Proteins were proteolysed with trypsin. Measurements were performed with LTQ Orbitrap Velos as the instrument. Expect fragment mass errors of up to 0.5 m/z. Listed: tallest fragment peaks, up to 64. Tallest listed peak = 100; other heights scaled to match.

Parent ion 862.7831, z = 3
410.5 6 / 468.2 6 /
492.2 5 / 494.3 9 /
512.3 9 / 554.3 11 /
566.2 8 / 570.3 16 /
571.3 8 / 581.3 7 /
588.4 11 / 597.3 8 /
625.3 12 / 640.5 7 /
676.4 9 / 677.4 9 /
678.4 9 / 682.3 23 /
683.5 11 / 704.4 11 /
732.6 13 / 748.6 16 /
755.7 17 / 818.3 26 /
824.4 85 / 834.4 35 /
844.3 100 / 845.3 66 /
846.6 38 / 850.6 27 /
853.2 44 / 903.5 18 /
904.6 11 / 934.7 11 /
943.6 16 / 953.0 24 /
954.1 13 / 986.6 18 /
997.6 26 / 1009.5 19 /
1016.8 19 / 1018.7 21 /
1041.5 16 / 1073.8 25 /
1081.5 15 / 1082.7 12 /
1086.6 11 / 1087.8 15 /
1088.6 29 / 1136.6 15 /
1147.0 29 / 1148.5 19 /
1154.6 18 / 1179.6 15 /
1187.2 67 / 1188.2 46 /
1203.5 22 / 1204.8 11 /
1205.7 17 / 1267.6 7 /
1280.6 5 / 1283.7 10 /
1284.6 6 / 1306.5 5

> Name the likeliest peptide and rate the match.
LQVEHPVTEC(cam)ITGLDLVQEMIR(+6) (0.99)

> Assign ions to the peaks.
- y(4), 554.3
- b(10)^2, 597.3
- y(5), 682.3
- y(5)+i, 683.5
- b(6) or b(12)^2, 704.4
- b(15)^2, 846.6
- b(16)^2, 903.5
- b(17)^2, 953.0
- y(8), 1009.5
- b(19)^2, 1081.5
- b(20)^2, 1147.0
- y(10), 1179.6
- b(21)^2, 1203.5
- y(11), 1280.6
- b(11), 1306.5